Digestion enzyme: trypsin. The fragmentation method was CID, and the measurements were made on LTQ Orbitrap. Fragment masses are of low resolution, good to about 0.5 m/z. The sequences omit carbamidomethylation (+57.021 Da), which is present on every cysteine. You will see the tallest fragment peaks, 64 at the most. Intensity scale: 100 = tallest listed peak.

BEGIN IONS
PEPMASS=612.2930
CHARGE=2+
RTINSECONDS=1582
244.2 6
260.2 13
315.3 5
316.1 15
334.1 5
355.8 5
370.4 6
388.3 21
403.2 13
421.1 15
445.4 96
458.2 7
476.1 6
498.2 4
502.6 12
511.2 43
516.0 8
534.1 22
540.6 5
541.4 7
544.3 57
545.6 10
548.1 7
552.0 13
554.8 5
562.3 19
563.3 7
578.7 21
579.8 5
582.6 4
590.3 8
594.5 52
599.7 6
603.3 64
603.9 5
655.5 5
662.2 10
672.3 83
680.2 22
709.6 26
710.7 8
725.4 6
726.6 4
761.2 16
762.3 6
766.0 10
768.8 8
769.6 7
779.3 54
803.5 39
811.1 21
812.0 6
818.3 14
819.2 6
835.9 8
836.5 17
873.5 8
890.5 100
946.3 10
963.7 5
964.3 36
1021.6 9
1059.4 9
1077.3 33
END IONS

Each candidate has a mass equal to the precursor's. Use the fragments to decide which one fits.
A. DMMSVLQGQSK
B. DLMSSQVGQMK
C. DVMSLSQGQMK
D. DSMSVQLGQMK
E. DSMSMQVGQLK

The answer is E, DSMSMQVGQLK. Matched b and y ion counts: 2 for A, 9 for B, 5 for C, 12 for D and 18 for E.

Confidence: high, 99%
Interpreted peaks:
890.5  y8
445.4  y4 or y8²⁺
672.3  y6
603.3  p-H2O²⁺
544.3  y5
779.3  b7
511.2  y9²⁺
803.5  y7
964.3  b9
680.2  b6
534.1  b5-H2O
388.3  y3
761.2  b7-H2O
421.1  b4
316.1  b3-H2O
818.3  b8-H2O
552.0  b5
260.2  y2
403.2  b4-H2O
946.3  b9-H2O
662.2  b6-H2O
1021.6  y9
1059.4  b10-H2O
334.1  b3
554.8  y10²⁺